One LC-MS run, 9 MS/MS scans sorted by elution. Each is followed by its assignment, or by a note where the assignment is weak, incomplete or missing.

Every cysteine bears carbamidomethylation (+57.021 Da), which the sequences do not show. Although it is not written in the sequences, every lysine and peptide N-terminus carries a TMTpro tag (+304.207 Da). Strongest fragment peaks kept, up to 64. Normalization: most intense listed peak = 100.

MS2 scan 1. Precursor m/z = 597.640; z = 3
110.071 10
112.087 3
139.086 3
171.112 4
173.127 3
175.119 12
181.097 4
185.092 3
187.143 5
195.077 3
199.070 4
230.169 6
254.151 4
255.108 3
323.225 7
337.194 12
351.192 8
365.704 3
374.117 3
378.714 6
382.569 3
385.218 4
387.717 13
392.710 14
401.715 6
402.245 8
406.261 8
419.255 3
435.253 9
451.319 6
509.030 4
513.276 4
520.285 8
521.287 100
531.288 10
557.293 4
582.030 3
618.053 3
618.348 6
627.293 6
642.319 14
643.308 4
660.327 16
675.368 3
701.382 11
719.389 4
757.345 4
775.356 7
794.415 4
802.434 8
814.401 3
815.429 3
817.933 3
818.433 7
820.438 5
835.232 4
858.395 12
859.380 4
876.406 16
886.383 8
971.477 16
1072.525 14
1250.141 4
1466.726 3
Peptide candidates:
1. TDPTTLT[Dehydrated]DEEINR - 45%
2. TDPTT[Dehydrated]LTDEEINR - 25%
3. something else - 30%
The fragments leave the site open.
Measured neutral mass: 1789.898 Da
Ions assigned under the best match: {"Imm-R-NH3": 112.087, "y1": 175.119, "internal-T[Dehydrated]D": 199.070, "internal-DEE": 374.117, "y3-NH3": 385.218, "y3": 402.245, "b1": 406.261, "y4-H2O": 513.276, "b2": 521.287, "y4": 531.288, "y5-H2O": 642.319, "y5-NH3": 643.308, "y5": 660.327, "b4-H2O": 701.382, "b4": 719.389, "y6-H2O": 757.345, "y6": 775.356, "b5": 820.438, "y7": 858.395, "y8": 971.477, "y9": 1072.525}

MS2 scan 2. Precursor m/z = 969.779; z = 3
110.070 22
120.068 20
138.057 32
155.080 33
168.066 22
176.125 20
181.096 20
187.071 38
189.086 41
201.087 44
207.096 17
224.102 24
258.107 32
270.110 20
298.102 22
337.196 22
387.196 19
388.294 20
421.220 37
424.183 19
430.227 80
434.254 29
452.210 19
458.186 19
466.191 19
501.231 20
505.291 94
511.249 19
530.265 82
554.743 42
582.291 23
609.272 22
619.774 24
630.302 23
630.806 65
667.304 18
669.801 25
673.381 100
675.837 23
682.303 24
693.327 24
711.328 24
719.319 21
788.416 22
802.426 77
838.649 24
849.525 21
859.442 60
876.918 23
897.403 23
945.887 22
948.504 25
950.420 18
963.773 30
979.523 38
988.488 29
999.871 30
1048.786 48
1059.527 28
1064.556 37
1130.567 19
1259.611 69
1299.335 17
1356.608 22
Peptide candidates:
1. EAPAEGEAAEPGSPTAAEGEAASAASSTS - 90%
Theoretical neutral mass: 2906.3226 Da
Cleavages seen: 10 of 28
Taxon: Homo sapiens
Measured neutral mass: 2906.315 Da
Termini: one end was not made by the enzyme
Ions assigned: {"y2-H2O": 189.086, "y2": 207.096, "internal-AEG": 258.107, "b1": 434.254, "b2": 505.291, "internal-PGSPTA": 511.249, "b4": 673.381, "b5": 802.426, "b6": 859.442, "precursor-H2O+++": 963.773, "b7": 988.488, "b8": 1059.527, "b9": 1130.567, "b10": 1259.611}

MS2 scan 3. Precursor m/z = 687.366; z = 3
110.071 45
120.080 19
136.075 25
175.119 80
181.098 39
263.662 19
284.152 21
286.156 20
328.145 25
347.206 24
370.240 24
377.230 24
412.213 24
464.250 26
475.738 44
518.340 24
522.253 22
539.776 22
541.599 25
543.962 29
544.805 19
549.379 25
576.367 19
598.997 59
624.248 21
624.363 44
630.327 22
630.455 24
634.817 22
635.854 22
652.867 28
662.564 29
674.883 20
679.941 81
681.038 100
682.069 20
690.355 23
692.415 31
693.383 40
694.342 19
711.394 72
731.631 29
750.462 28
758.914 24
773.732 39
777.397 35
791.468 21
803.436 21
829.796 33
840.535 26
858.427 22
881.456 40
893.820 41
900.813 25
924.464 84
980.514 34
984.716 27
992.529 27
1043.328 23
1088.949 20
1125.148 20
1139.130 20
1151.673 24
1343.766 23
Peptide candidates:
1. TFASPTQVFFNGANVR - 90%
Theoretical neutral mass: 2059.0812 Da
Cleavages seen: 6 of 15
Taxon: Homo sapiens
Measured neutral mass: 2059.076 Da
Termini: one end was not made by the enzyme
Ions assigned: {"Imm-F": 120.080, "y1": 175.119, "b3": 624.363, "y6": 630.327, "b4-H2O": 693.383, "b4": 711.394, "y7": 777.397, "y8": 924.464}

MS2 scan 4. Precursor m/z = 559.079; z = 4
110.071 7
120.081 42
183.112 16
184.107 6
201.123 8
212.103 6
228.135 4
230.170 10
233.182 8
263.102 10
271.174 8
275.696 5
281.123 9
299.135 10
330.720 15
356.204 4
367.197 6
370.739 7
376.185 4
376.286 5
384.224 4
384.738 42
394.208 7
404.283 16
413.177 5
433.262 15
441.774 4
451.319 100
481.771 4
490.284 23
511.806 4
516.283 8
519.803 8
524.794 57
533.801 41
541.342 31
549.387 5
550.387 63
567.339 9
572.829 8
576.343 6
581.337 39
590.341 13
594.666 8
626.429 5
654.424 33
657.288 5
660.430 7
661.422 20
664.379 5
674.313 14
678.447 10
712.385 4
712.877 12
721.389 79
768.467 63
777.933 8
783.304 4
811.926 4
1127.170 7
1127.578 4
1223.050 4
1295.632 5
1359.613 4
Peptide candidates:
1. VHINPNSLFDIQVK at M+1 - 99%
Theoretical neutral mass: 2231.2923 Da
Cleavages seen: 12 of 13
Taxon: Homo sapiens
Measured neutral mass: 2232.287 Da (M+1 peak)
Ions assigned: {"Imm-H": 110.071, "Imm-F": 120.081, "internal-SL-H2O": 183.112, "internal-NP-CO": 184.107, "internal-SL": 201.123, "internal-NP": 212.103, "internal-IN": 228.135, "internal-FD": 263.102, "b2++": 271.174, "y2++": 275.696, "internal-PNS-H2O": 281.123, "internal-PNS": 299.135, "internal-LFD": 376.185, "a1": 376.286, "b4++": 384.738, "b1": 404.283, "internal-NPNS": 413.177, "b5++": 433.262, "y1": 451.319, "b6-NH3++": 481.771, "b6++": 490.284, "b7-H2O++": 524.794, "b7++": 533.801, "b2": 541.342, "y2": 550.387, "b8-H2O++": 581.337, "b8++": 590.341, "a3": 626.429, "b3": 654.424, "y3-H2O": 660.430, "y3-NH3": 661.422, "internal-PNSLFD": 674.313, "y3": 678.447, "b10-H2O++": 712.385, "b10-NH3++": 712.877, "b10++": 721.389, "b4": 768.467, "b11++": 777.933}

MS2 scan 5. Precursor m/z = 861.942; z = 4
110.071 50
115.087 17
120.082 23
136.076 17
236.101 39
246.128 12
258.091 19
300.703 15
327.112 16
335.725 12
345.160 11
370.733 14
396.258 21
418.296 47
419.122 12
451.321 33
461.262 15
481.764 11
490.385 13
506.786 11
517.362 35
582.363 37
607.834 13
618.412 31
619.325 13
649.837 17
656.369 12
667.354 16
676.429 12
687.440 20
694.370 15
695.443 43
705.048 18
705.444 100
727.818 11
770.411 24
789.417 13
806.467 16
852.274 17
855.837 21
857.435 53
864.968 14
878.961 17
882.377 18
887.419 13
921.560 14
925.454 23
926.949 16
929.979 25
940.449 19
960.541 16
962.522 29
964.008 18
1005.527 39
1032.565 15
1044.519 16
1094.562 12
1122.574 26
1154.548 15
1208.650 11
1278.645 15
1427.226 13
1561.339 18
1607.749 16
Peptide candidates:
1. LVTSPCCIVTSTYGWTANM[Oxidation]ERIMK at M+2 - 85%
2. something else - 15%
Theoretical neutral mass: 3441.7414 Da
Cleavages seen: 9 of 23
Taxon: Homo sapiens
Measured neutral mass: 3443.739 Da (M+2 peak)
Ions assigned: {"Imm-Y": 136.076, "b1": 418.296, "y1": 451.321, "b2": 517.362, "y2": 582.363, "b3": 618.412, "b4-H2O": 687.440, "y3": 695.443, "b4": 705.444, "b6": 962.522, "a7": 1094.562, "b7": 1122.574}

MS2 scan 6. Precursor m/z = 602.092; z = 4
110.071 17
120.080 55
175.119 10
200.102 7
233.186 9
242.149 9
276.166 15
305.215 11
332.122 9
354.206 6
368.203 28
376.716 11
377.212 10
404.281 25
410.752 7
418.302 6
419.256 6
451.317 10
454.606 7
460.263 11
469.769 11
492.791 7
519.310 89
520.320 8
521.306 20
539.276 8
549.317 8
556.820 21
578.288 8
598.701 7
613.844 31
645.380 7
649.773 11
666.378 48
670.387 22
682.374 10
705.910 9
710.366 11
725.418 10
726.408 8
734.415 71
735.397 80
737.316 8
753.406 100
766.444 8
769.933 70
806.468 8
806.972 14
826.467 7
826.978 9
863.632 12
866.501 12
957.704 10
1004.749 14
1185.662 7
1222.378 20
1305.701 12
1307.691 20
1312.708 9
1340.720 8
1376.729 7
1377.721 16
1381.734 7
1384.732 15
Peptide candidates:
1. VDFSLAGALNAGFKETR at M+1 - 99%
Theoretical neutral mass: 2403.3407 Da
Cleavages seen: 15 of 16
Taxon: Homo sapiens
Measured neutral mass: 2404.339 Da (M+1 peak)
Ions assigned: {"Imm-F": 120.080, "y1": 175.119, "internal-AGA": 200.102, "internal-LAG": 242.149, "y2": 276.166, "whole tag": 305.215, "b1": 404.281, "y4-NH3++": 410.752, "y4++": 419.256, "y5++": 492.791, "b2": 519.310, "y6++": 521.306, "y7++": 556.820, "y8++": 613.844, "b3": 666.378, "y9++": 670.387, "y10++": 705.910, "y11-H2O++": 725.418, "y11++": 734.415, "b4-H2O": 735.397, "b4": 753.406, "internal-GFKE": 766.444, "y12++": 769.933, "y13++": 826.467, "b5": 866.501}

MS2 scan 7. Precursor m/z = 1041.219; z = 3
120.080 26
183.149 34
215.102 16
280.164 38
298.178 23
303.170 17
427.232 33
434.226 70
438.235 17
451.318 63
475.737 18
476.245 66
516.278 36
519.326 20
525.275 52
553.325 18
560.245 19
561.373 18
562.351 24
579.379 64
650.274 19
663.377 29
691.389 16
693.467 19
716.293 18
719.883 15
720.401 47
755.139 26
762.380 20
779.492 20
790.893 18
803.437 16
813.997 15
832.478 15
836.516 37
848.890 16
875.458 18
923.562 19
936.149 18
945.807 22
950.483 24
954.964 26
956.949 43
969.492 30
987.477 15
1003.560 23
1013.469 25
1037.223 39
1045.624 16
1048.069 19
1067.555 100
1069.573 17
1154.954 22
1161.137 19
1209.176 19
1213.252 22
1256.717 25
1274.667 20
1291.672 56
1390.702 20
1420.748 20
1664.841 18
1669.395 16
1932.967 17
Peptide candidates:
1. GIGMGM[Oxidation]TVPISFAVFPNEDGSLQK at M+2 - 90%
Theoretical neutral mass: 3118.6328 Da
Cleavages seen: 9 of 23
Taxon: Homo sapiens
Measured neutral mass: 3120.635 Da (M+2 peak)
Ions assigned: {"Imm-F": 120.080, "y1": 451.318, "internal-PISFA": 516.278, "y2-NH3": 562.351, "y2": 579.379, "b4": 663.377, "y10++": 719.883, "b5": 720.401, "y4": 779.492, "b6-CH4SO": 803.437, "y5": 836.516, "b7-H2O": 950.483, "b8": 1067.555, "y9-NH3": 1274.667, "y9": 1291.672, "y10-H2O": 1420.748}

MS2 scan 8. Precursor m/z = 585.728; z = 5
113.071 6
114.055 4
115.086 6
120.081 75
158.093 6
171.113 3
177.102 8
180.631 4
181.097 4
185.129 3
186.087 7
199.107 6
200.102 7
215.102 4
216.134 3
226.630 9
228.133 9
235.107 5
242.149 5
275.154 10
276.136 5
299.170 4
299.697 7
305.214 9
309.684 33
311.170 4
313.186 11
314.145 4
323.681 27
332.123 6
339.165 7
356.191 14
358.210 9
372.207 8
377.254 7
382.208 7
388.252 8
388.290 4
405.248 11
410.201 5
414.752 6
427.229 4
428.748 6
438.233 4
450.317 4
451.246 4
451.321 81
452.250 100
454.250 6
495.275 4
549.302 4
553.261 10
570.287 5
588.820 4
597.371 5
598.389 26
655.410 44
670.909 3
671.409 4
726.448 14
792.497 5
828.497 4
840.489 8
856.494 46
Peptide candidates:
1. M[Oxidation]PPPLPTRVDFSLAGALN[Deamidated]AGFK - 75%
2. M[Oxidation]PPPLPTRVDFSLAGALNAGFK at M+1 - 15%
A deamidated peptide is hard to tell from a heavier isotope of the unmodified one.
Taxon: Homo sapiens
Measured neutral mass: 2923.604 Da
Ions assigned under the best match: {"Imm-F": 120.081, "internal-PT-CO": 171.113, "internal-PT-H2O": 181.097, "internal-LA": 185.129, "internal-PT": 199.107, "internal-AGA": 200.102, "internal-VD": 215.102, "internal-FS": 235.107, "internal-LAG": 242.149, "internal-AGF": 276.136, "y2++": 299.697, "whole tag": 305.214, "internal-LAGA": 313.186, "internal-PPPL": 405.248, "y1": 451.321, "b1": 452.250, "b2": 549.302, "y2": 598.389, "y3": 655.410, "y4": 726.448, "b5-CH4SO": 792.497, "a5": 828.497, "b5": 856.494}

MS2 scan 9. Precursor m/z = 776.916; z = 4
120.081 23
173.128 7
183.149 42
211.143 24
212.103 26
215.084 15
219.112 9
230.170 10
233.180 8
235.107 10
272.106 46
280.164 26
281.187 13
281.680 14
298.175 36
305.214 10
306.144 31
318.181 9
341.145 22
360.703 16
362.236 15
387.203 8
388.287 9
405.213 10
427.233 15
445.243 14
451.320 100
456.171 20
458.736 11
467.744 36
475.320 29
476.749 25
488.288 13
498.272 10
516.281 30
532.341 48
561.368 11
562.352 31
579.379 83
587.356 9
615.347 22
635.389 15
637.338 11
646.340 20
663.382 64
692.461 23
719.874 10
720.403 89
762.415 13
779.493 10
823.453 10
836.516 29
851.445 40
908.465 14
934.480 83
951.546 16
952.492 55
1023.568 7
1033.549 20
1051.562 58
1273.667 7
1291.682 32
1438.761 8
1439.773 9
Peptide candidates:
1. GIGMGMTVPISFAVFPNEDGSLQK at M+1 - 99%
Theoretical neutral mass: 3102.6379 Da
Cleavages seen: 16 of 23
Taxon: Homo sapiens
Measured neutral mass: 3103.635 Da (M+1 peak)
Ions assigned: {"Imm-F": 120.081, "internal-PI-CO": 183.149, "internal-PI": 211.143, "internal-PN": 212.103, "internal-FA": 219.112, "internal-SF": 235.107, "internal-TVP-H2O": 280.164, "y2-NH3++": 281.680, "internal-TVP": 298.175, "whole tag": 305.214, "internal-SFA": 306.144, "internal-FAV": 318.181, "internal-PNE": 341.145, "b1": 362.236, "internal-SFAV": 405.213, "internal-PISF": 445.243, "y1": 451.320, "internal-PNED": 456.171, "b2": 475.320, "internal-PISFA": 516.281, "b3": 532.341, "y2-H2O": 561.368, "y2-NH3": 562.352, "y2": 579.379, "internal-PISFAV": 615.347, "a4": 635.389, "y9-H2O++": 637.338, "y9++": 646.340, "b4": 663.382, "y3": 692.461, "y10++": 719.874, "b5": 720.403, "y4": 779.493, "a6": 823.453, "y5": 836.516, "b6": 851.445, "b7-H2O": 934.480, "y6": 951.546, "b7": 952.492, "a8": 1023.568, "b8-H2O": 1033.549, "b8": 1051.562, "y9-H2O": 1273.667, "y9": 1291.682, "y10": 1438.761, "y10 M+1": 1439.773}

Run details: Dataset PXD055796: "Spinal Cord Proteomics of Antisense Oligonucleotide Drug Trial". The sample comes from Homo sapiens. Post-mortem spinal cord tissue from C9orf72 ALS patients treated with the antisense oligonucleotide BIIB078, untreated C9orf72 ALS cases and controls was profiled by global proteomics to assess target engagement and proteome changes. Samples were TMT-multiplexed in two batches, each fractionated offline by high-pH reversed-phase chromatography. Recorded for this sample: run type: fraction series; material: spinal cord tissue; extract: high-pH reversed-phase peptide fraction; fraction: 28. The proteins underwent trypsin digestion. Acquired on Orbitrap Astral with HCD.